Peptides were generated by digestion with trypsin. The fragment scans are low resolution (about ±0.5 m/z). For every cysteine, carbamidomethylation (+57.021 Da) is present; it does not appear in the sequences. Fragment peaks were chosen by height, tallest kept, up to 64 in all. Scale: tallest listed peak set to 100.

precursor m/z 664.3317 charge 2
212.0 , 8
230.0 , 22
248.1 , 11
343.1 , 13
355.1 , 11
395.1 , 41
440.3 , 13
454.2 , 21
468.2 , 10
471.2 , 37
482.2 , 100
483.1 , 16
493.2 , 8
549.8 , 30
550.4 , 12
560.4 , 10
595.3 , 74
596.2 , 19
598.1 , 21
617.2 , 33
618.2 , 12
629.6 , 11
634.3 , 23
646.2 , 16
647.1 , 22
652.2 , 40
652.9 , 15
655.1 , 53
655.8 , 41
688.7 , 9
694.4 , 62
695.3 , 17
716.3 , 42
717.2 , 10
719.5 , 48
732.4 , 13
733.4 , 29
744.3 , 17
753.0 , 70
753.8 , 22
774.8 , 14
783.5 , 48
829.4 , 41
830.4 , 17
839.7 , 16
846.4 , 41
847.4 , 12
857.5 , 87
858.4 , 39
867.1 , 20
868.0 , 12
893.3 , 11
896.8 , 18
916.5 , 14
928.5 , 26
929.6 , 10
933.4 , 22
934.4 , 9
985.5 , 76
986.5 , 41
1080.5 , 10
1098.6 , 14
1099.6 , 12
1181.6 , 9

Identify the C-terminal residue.
K = lysine.

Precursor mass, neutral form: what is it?
Computed: 1326.649 Da. Method: (m/z − 1.00728) × 2.

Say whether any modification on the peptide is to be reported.
Yes, this peptide has oxidation on M10.

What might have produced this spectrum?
{"DNLGAYVISM(ox)TK": 0.99}

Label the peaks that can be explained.
248.1 [y2], 395.1 [y3], 482.2 [y4], 595.3 [y5], 694.4 [y6], 857.5 [y7], 928.5 [y8], 985.5 [y9], 493.2 [y9 2+], 1098.6 [y10], 549.8 [y10 2+], 230.0 [b2], 343.1 [b3], 471.2 [b5], 634.3 [b6], 733.4 [b7], 846.4 [b8], 933.4 [b9], 1080.5 [b10], 1181.6 [b11], 212.0 [b2-H2O], 454.2 [b5-NH3], 617.2 [b6-NH3], 716.3 [b7-NH3], 829.4 [b8-NH3], 916.5 [b9-NH3], 655.1 [precursor-H2O 2+], 483.1 [y4 isotope], 596.2 [y5 isotope], 618.2 [b6-NH3 isotope], 695.3 [y6 isotope], 717.2 [b7-NH3 isotope], 830.4 [b8-NH3 isotope], 847.4 [b8 isotope], 858.4 [y7 isotope], 929.6 [y8 isotope], 934.4 [b9 isotope], 986.5 [y9 isotope], 1099.6 [y10 isotope]

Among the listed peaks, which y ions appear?
y2, y3, y4, y5, y6, y7, y8, y9 and y10.

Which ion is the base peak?
The identity of the m/z 482.2 peak is y4: the last 4 residues (SMTK), charge 1+.

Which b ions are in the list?
b2, b3, b5, b6, b7, b8, b9, b10 and b11.

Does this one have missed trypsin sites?
None.